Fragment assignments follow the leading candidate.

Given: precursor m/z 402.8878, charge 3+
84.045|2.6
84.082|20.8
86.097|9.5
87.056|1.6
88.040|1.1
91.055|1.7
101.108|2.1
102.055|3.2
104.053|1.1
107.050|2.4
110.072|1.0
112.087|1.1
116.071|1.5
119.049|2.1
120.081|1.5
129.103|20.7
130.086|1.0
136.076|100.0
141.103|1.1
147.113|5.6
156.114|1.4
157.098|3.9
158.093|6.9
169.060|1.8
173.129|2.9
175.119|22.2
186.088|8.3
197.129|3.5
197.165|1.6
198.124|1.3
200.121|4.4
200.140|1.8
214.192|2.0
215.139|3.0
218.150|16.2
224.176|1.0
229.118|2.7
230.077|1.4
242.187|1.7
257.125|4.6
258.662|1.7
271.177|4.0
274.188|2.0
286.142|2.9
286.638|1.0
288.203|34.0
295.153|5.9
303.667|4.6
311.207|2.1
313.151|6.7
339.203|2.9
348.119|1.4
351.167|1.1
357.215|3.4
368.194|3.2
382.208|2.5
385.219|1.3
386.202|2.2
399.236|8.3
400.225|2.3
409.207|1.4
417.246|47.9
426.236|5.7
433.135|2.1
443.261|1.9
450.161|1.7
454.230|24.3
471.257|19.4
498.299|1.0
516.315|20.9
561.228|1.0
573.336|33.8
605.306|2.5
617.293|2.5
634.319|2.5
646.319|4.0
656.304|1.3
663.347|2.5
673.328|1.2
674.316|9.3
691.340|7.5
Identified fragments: 175.119 [y1+ +R] | 288.203 [y2+ +I] | 417.246 [y3+ +E] | 516.315 [y4+ +V] | 258.662 [y4++] | 573.336 [y5+ +G] | 242.187 [b2+ +KI] | 357.215 [b3+ +D] | 471.257 [b4+ +N] | 634.319 [b5+ +Y] | 691.340 [b6+ +G] | 158.093 [y1-NH3+] | 271.177 [y2-NH3+] | 399.236 [y3-H2O+] | 200.121 [y3-H2O++] | 498.299 [y4-H2O+] | 224.176 [b2-H2O+] | 339.203 [b3-H2O+] | 454.230 [b4-NH3+] | 617.293 [b5-NH3+] | 673.328 [b6-H2O+] | 674.316 [b6-NH3+] | 101.108 [a1+] | 214.192 [a2+] | 443.261 [a4+] | 663.347 [a6+] | 129.103 [int(GV-CO)] | 157.098 [int(GV)] | 229.118 [int(ID)] | 230.077 [int(DN)] | 286.142 [int(GVE)] | 450.161 [int(DNYG)] | 84.045 [immonium E-H2O] | 84.082 [immonium K-NH3] | 86.097 [immonium L/I] | 87.056 [immonium N] | 88.040 [immonium D] | 102.055 [immonium E] | 112.087 [immonium R-NH3] | 136.076 [immonium Y]
Matches:
- KIDNYGVEIR	very strong, 99%
Mods: none
Elemental formula: C53H87N15O17
Theoretical neutral mass: 1205.6404 Da
Share of listed intensity explained: 79%
From protein: Protein translocase subunit SecD (secD, A0A6L9JLN6)
Measured neutral mass: 1205.642 Da

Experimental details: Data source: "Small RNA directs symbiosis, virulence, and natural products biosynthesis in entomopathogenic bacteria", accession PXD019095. Taxonomy: Photorhabdus laumondii. Protease: trypsin. The data come from Q Exactive.